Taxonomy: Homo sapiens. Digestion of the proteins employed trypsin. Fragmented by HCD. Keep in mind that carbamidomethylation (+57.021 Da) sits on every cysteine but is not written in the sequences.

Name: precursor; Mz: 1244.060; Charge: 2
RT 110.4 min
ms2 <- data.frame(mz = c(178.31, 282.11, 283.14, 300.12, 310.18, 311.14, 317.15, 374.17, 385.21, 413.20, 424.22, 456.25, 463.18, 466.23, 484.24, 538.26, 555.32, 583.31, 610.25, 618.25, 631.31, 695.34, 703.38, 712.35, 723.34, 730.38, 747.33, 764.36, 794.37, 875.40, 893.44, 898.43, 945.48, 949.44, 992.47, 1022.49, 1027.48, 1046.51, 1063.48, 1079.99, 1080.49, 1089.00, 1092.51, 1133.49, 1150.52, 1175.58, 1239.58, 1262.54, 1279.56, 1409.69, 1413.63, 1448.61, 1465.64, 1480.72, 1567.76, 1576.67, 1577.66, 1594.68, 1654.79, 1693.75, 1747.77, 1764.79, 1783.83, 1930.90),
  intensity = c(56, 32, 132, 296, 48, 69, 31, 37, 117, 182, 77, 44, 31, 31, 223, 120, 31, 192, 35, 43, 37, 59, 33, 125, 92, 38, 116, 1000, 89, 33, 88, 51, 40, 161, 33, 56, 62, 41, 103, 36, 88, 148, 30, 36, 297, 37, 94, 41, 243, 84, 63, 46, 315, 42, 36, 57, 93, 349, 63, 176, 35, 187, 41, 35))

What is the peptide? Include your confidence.
FYPSDIAVEWESNGQPENNYK
Est. probability: 99%

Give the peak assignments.
* 764.36 = y6
* 1594.68 = y13
* 1465.64 = y12
* 1150.52 = y10
* 300.12 = internal PSD
* 1279.56 = y11
* 484.24 = internal PSDIA
* 583.31 = internal PSDIAV
* 1764.79 = y15
* 413.20 = internal PSDI
* 1693.75 = y14
* 949.44 = y8
* 1089.00 = y19²⁺
* 283.14 = a2
* 538.26 = y4
* 747.33 = y6-NH3
* 1063.48 = y9
* 1577.66 = y13-H2O isotope
* 723.34 = b6
* 794.37 = b7
* 893.44 = b8
* 1080.49 = y19-NH3²⁺
* 424.22 = y3
* 311.14 = b2
* 695.34 = a6
* 1576.67 = y13-H2O
* 1022.49 = b9
* 310.18 = y2
* 1448.61 = y12-NH3
* 618.25 = internal PENNY
* 1262.54 = y11-NH3
* 1133.49 = y10-NH3
* 1079.99 = y19-H2O²⁺
* 610.25 = b5
* 1747.77 = y15-NH3
* 875.40 = y7-NH3
* 282.11 = internal PSD-H2O
* 463.18 = internal YPSD